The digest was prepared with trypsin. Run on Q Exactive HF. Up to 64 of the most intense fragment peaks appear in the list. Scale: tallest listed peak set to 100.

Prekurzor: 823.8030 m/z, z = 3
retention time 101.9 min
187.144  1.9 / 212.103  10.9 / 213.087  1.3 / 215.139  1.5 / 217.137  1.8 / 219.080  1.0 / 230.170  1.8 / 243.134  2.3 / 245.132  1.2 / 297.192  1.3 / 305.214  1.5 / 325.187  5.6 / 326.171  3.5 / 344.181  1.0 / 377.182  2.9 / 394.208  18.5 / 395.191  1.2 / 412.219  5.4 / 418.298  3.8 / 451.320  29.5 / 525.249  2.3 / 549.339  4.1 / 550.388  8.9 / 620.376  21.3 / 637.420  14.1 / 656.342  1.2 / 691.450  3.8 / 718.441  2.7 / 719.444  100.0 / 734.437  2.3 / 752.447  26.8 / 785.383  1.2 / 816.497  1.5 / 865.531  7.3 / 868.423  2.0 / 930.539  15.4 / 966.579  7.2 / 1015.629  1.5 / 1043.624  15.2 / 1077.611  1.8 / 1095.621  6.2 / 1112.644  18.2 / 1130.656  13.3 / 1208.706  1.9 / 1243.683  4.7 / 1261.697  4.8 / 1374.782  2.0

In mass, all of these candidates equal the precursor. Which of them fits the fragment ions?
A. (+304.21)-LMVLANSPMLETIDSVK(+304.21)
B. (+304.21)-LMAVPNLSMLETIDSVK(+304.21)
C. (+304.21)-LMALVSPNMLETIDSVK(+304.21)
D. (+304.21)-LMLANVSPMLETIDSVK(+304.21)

(B)
A count of matched b and y ions gives 13 for A, 18 for B, 14 for C and 13 for D.

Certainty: confident, 99%
Annotated peaks: int. TI-CO = 187.144; int. PN = 212.103; int. TI = 215.139; int. ML-CO = 217.137; int. SM = 219.080; int. LE = 243.134; int. ML = 245.132; whole tag = 305.214; int. PNL = 325.187; int. LET-H2O = 326.171; int. LET = 344.181; int. PNLS = 412.219; b(1) = 418.298; y(1) = 451.320; b(2) = 549.339; y(2) = 550.388; b(3) = 620.376; y(3) = 637.420; int. PNLSML = 656.342; a(4) = 691.450; b(4) = 719.444; y(4)-H2O = 734.437; y(4) = 752.447; b(5) = 816.497; y(5) = 865.531; b(6) = 930.539; y(6) = 966.579; a(7) = 1015.629; b(7) = 1043.624; y(7)-H2O = 1077.611; y(7) = 1095.621; b(8)-H2O = 1112.644; b(8) = 1130.656; y(8) = 1208.706; b(9)-H2O = 1243.683; b(9) = 1261.697; b(10) = 1374.782